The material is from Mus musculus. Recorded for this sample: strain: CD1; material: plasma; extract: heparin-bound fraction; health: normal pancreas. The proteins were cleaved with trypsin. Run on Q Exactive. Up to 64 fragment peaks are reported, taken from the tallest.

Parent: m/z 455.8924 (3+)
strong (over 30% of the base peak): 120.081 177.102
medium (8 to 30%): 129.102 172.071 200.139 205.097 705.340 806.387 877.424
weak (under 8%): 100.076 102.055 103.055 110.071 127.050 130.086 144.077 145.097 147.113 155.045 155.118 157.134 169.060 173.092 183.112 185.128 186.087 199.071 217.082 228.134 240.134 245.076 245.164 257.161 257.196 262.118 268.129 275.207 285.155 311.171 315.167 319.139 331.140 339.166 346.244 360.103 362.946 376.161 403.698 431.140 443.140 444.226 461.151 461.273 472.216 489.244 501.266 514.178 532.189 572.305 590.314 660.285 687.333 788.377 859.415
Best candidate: GFGNIATN(+0.98)EDAKK [99%]
Modified residues: deamidation on N8
Theoretical neutral mass: 1364.6572 Da
Precursor mass error: -1.3 ppm
Matched intensity: 85%
Bonds covered: 11 of 12
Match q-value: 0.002
Protein match: Fibrinogen beta chain (Fgb, Q8K0E8)
Protein positions: 292-304
Neutral mass: 1364.655 Da
Ion assignments:
* 102.055 = imm(E)
* 120.081 = imm(F)
* 129.102 = y1-H2O
* 130.086 = y1-NH3
* 144.077 = int GN-CO
* 145.097 = int AT-CO
* 147.113 = y1
* 157.134 = int IA-CO
* 172.071 = int GN
* 173.092 = int AT
* 177.102 = a2
* 185.128 = int IA
* 199.071 = int TN(+0.98)-H2O
* 200.139 = int AK
* 205.097 = b2
* 217.082 = int TN(+0.98)
* 228.134 = int NI
* 245.076 = int N(+0.98)E
* 257.196 = y2-H2O
* 262.118 = b3
* 275.207 = y2
* 285.155 = int GNI
* 315.167 = int DAK
* 319.139 = int FGN
* 346.244 = y3
* 360.103 = int N(+0.98)ED
* 376.161 = b4
* 403.698 = y7^2+
* 431.140 = int N(+0.98)EDA
* 461.151 = int TN(+0.98)ED
* 461.273 = y4
* 472.216 = b5-NH3
* 489.244 = b5
* 572.305 = y5-H2O
* 590.314 = y5
* 687.333 = y6-H2O
* 705.340 = y6
* 788.377 = y7-H2O
* 806.387 = y7
* 859.415 = y8-H2O
* 877.424 = y8